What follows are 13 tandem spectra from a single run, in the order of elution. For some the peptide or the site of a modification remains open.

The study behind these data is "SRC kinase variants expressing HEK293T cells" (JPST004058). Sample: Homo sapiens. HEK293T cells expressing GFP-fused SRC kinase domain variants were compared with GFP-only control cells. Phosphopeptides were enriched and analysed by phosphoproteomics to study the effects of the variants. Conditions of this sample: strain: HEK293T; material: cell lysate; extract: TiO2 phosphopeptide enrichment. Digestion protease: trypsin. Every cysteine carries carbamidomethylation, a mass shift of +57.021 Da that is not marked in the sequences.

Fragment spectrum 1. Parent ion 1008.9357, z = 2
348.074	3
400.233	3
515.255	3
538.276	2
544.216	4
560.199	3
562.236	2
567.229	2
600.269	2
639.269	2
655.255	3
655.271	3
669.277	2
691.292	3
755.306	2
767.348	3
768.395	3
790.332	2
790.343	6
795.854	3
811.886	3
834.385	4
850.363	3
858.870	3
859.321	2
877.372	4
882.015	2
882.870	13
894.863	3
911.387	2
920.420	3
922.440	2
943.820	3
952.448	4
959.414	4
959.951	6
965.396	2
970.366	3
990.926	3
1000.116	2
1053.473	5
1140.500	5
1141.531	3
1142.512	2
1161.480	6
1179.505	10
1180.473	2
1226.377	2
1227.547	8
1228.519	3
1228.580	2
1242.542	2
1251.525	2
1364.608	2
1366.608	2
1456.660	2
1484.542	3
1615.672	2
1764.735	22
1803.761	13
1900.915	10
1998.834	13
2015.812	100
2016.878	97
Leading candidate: NVSTCEVSSSQAISS[+79.9663]PQR
Probability correct: 95%
Explained intensity: 41%
Backbone bonds with an ion: 11 of 17
Taxon: Homo sapiens
Stretches of unproven order: N1-V2, E6-V7, S10-Q11, I13-S14, P16-R18
What each peak is: y3 = 400.233; b5-H2O = 544.216; b5 = 562.236; y4 = 567.229; y6 = 767.348; b7 = 790.343; y15-NH3++ = 850.363; y15++ = 858.870; b8 = 877.372; precursor-H3PO4++ = 959.951; y9 = 1053.473; y10 = 1140.500; b11-H2O = 1161.480; b11 = 1179.505; y11 = 1227.547; y14 = 1615.672; y16 = 1803.761; precursor = 2016.878

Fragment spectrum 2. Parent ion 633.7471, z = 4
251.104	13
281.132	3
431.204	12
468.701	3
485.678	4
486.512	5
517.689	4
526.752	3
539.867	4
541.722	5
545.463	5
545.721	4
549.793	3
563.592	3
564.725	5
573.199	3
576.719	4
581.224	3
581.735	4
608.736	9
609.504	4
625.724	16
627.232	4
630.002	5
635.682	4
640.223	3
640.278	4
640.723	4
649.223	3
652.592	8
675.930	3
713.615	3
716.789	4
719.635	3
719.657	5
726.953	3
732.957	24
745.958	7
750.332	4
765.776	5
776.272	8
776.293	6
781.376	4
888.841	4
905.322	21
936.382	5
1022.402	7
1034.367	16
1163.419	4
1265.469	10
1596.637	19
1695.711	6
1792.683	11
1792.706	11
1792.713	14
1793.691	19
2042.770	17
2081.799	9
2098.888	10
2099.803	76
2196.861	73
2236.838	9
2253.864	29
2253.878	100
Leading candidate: DYGPGSYGGMDRDY[+79.9663]GHGSYGGQR
Probability correct: 50%
Runners-up: DYGPGSYGGMDRDYGHGSY[+79.9663]GGQR [35%]
The doubt is over which residue is modified.
Taxon: Homo sapiens
What each peak is (top candidate): a2 = 251.104; y8++ = 431.204; y10++ = 581.224; y17+++ = 652.592; y12++ = 716.789; y20+++ = 732.957; y16 = 1792.683; y16 M+1 = 1793.691; y18 = 2042.770; y19-H2O = 2081.799; y19 = 2099.803; y20 = 2196.861; y21-NH3 = 2236.838; y21 = 2253.878

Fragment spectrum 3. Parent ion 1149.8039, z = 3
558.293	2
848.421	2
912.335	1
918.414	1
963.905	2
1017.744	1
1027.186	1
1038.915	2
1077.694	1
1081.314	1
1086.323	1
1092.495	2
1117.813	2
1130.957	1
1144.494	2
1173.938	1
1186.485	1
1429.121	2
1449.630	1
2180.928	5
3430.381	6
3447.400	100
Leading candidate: REES[+79.9663]PMDVDQPS[+79.9663]PSAQDTQSIASDGTPQGEK
Probability correct: 10%
Runners-up: REESPMDVDQPSPS[+79.9663]AQDTQS[+79.9663]IASDGTPQGEK [10%]; REESPMDVDQPS[+79.9663]PSAQDTQS[+79.9663]IASDGTPQGEK [5%]; REESPMDVDQPSPSAQDT[+79.9663]QS[+79.9663]IASDGTPQGEK [5%]
The doubt is over which residue is modified.
What each peak is (top candidate): y5 = 558.293; y9 = 918.414; y21 = 2180.928; precursor = 3447.400

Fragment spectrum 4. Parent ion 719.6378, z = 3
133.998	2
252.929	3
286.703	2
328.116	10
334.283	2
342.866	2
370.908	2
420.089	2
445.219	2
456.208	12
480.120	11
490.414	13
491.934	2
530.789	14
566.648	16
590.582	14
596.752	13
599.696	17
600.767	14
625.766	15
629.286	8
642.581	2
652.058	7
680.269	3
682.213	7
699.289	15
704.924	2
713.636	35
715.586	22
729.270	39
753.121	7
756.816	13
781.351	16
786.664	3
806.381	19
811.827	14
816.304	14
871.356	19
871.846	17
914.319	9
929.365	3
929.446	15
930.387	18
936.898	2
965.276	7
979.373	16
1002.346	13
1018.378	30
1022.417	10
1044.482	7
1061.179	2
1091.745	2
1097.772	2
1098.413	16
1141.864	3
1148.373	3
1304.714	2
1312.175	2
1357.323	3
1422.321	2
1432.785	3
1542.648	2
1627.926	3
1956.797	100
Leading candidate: LSDTTEY[+79.9663]QPILSSY[+79.9663]SHR
Probability correct: 65%
Runners-up: LS[+79.9663]DTTEYQPILSSY[+79.9663]SHR [5%]; LSDTT[+79.9663]EYQPILSSY[+79.9663]SHR [5%]
The doubt is over which residue is modified.
What each peak is (top candidate): b6-H2O = 629.286; precursor-H2O+++ = 713.636; y5 = 729.270; y12-NH3++ = 811.827; y6 = 816.304; b8 = 1018.378; y16++ = 1022.417; b9-NH3 = 1098.413; y15 = 1956.797

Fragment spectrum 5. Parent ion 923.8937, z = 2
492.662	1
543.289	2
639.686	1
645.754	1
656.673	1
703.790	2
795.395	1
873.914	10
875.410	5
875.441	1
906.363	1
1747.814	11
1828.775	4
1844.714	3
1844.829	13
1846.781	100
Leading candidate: ALRSDS[+79.9663]Y[+79.9663]VELSQYR
Probability correct: 40%
What each peak is: b5 = 543.289; y6 = 795.395; precursor = 1846.781

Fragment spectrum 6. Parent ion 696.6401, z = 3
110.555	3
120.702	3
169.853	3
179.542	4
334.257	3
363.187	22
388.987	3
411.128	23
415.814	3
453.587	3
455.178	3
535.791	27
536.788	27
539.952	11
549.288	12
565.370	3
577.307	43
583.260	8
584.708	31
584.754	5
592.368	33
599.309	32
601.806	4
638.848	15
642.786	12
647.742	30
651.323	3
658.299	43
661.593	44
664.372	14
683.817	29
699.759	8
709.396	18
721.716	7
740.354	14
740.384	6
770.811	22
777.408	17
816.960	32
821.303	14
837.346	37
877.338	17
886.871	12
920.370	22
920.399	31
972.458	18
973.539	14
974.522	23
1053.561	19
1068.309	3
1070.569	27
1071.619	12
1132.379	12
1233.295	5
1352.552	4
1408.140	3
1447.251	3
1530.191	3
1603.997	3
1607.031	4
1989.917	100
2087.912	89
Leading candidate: SGRS[+79.9663]PTGNT[+79.9663]PPVIDSVSEK
Probability correct: 50%
Runners-up: S[+79.9663]GRSPTGNT[+79.9663]PPVIDSVSEK [20%]; S[+79.9663]GRS[+79.9663]PTGNTPPVIDSVSEK [10%]; SGRSPT[+79.9663]GNT[+79.9663]PPVIDSVSEK [5%]
The doubt is over which residue is modified.
Taxon: Homo sapiens
What each peak is (top candidate): y3 = 363.187; y10++ = 535.791; y5 = 549.288; y11-H3PO4++ = 577.307; b12-NH3++ = 647.742; y7 = 777.408; b9-H3PO4 = 920.370; y9 = 973.539; y10-NH3 = 1053.561; y10 = 1070.569; precursor = 2087.912

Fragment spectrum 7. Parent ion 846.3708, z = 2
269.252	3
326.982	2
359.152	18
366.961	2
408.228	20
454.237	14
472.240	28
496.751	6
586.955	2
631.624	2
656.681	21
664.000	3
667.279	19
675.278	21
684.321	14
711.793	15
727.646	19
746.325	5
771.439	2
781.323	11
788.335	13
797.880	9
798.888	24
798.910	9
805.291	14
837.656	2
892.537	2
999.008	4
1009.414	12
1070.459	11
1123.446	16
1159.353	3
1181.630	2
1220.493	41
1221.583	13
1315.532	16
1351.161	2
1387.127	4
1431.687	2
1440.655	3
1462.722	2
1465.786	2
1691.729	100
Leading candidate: IGTAEPDYGALY[+79.9663]EGR
Probability correct: 80%
Runners-up: IGTAEPDY[+79.9663]GALYEGR [10%]
The doubt is over which residue is modified.
Taxon: Homo sapiens
What each peak is (top candidate): b5 = 472.240; y11++ = 675.278; b7 = 684.321; y6 = 788.335; y9 = 1123.446; y10 = 1220.493; precursor = 1691.729

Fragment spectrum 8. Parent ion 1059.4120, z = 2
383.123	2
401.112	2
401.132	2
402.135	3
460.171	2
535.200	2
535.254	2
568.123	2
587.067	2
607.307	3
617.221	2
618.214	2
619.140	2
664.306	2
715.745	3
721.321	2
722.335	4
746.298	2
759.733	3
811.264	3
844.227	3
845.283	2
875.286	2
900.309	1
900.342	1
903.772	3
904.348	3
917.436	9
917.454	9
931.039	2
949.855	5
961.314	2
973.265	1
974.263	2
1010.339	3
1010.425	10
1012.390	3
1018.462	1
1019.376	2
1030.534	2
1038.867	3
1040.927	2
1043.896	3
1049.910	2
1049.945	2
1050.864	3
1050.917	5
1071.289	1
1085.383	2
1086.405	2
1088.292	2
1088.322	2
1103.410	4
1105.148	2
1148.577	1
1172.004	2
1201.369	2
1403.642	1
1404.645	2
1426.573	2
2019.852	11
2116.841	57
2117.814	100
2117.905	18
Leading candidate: S[+79.9663]DSESEEEDLPVGEEVCK
Probability correct: 50%
Runners-up: SDS[+79.9663]ESEEEDLPVGEEVCK [20%]; SDSES[+79.9663]EEEDLPVGEEVCK [15%]
The doubt is over which residue is modified.
Taxon: Homo sapiens
What each peak is (top candidate): b4-H3PO4 = 401.132; y4 = 535.254; b5-H2O = 568.123; y5 = 664.306; y6 = 721.321; b7 = 844.227; b8-H3PO4 = 875.286; y8 = 917.436; b8 = 973.265; b8 M+1 = 974.263; precursor-H3PO4++ = 1010.425; y9 = 1030.534; b9 = 1088.292; b10-H3PO4 = 1103.410; b10 = 1201.369; y12 = 1403.642; y12 M+1 = 1404.645; precursor = 2117.814

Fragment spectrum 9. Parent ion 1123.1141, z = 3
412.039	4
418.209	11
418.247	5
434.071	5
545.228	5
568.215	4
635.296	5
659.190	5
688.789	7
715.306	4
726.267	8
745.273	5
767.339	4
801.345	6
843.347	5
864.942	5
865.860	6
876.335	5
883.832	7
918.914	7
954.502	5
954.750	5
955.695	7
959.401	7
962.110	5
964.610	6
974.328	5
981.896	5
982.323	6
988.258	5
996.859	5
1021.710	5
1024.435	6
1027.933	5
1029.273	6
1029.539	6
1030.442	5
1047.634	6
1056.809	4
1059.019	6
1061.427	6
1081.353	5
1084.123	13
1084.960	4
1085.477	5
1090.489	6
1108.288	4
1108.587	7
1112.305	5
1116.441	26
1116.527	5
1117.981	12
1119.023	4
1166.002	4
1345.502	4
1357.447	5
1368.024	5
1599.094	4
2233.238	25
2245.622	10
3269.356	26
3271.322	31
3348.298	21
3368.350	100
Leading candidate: TPDLSNQNSSDQANEEWETASES[+79.9663]SDFNER
Probability correct: 25%
Runners-up: TPDLSNQNSSDQANEEWETAS[+79.9663]ESSDFNER [20%]; TPDLSNQNSSDQANEEWET[+79.9663]ASESSDFNER [10%]
The doubt is over which residue is modified.
What each peak is (top candidate): y3 = 418.209; y12++ = 726.267; y6 = 767.339; y14++ = 883.832; y16-NH3++ = 996.859

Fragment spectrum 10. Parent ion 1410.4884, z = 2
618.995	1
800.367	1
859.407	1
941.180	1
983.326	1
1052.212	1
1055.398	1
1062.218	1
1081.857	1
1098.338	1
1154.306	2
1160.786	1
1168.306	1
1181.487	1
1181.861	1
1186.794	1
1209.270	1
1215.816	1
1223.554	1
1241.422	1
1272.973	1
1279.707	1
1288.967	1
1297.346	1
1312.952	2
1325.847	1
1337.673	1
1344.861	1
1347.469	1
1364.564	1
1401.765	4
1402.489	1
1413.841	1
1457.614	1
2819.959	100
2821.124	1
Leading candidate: GAYGGGY[+79.9663]GGYDDY[+79.9663]GGYNDGYGFGSDR
Probability correct: 20%
Runners-up: GAYGGGYGGY[+79.9663]DDY[+79.9663]GGYNDGYGFGSDR [10%]; GAY[+79.9663]GGGYGGYDDY[+79.9663]GGYNDGYGFGSDR [10%]
The doubt is over which residue is modified.
What each peak is (top candidate): b10 = 983.326; b11 = 1098.338; y13 = 1364.564; precursor = 2819.959

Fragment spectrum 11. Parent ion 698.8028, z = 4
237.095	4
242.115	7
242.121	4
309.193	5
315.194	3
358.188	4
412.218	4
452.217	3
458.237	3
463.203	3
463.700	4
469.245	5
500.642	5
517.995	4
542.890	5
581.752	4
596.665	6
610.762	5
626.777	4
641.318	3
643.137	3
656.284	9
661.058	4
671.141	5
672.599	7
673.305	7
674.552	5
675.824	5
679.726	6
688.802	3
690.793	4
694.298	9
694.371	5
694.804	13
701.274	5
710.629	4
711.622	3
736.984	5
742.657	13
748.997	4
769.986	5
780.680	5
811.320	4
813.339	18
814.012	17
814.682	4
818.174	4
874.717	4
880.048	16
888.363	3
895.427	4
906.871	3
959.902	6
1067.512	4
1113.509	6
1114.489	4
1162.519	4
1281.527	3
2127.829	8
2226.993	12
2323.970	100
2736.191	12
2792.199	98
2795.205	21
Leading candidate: GPSLNPVLDY[+79.9663]DHGSRSQESGYYDR
Probability correct: 40%
Runners-up: GPSLNPVLDYDHGSRSQES[+79.9663]GYYDR [15%]; GPSLNPVLDYDHGSRSQESGY[+79.9663]YDR [15%]; GPSLNPVLDYDHGSRSQESGYY[+79.9663]DR [15%]
The doubt is over which residue is modified.
What each peak is (top candidate): b3 = 242.115; int. PSLN = 412.218; b5-NH3 = 452.217; b5 = 469.245; y5 = 673.305; precursor-H2O++++ = 694.298; b12++ = 694.804; b21+++ = 780.680; y20+++ = 813.339; y22+++ = 880.048; y17 = 2127.829; y19 = 2323.970; precursor = 2792.199

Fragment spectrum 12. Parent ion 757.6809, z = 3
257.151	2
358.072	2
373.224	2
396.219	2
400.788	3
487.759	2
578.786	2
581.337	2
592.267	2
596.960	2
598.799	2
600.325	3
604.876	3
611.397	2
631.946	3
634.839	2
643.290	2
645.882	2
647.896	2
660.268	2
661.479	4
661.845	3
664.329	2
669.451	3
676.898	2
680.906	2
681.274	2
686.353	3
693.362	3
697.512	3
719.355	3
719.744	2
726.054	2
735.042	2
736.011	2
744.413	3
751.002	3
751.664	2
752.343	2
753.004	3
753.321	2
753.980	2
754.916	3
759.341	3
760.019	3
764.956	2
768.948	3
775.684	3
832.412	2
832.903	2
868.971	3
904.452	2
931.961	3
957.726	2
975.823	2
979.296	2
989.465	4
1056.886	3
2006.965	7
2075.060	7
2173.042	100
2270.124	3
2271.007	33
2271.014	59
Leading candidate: S[+79.9663]PSGGAAGPLLTPSQS[+79.9663]LDGSRR
Probability correct: 20%
Runners-up: S[+79.9663]PSGGAAGPLLT[+79.9663]PSQSLDGSRR [15%]; S[+79.9663]PSGGAAGPLLTPS[+79.9663]QSLDGSRR [10%]; S[+79.9663]PSGGAAGPLLTPSQSLDGS[+79.9663]RR [10%]
The doubt is over which residue is modified.
What each peak is (top candidate): y6-NH3 = 686.353; precursor-H2O+++ = 751.664; y14-H3PO4++ = 754.916; y15++ = 832.412; y18++ = 931.961; y20 = 2006.965; precursor = 2271.014

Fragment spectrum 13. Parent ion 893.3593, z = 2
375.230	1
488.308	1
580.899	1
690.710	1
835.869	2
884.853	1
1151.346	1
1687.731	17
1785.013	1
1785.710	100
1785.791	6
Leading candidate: RNS[+79.9663]SEASS[+79.9663]GDFLDLK
Probability correct: 10%
Runners-up: RNSS[+79.9663]EASS[+79.9663]GDFLDLK [10%]; RNS[+79.9663]SEAS[+79.9663]SGDFLDLK [10%]; RNSS[+79.9663]EAS[+79.9663]SGDFLDLK [10%]
The doubt is over which residue is modified.
What each peak is (top candidate): y3 = 375.230; y4 = 488.308; precursor-NH3++ = 884.853; b10 = 1151.346; precursor = 1785.710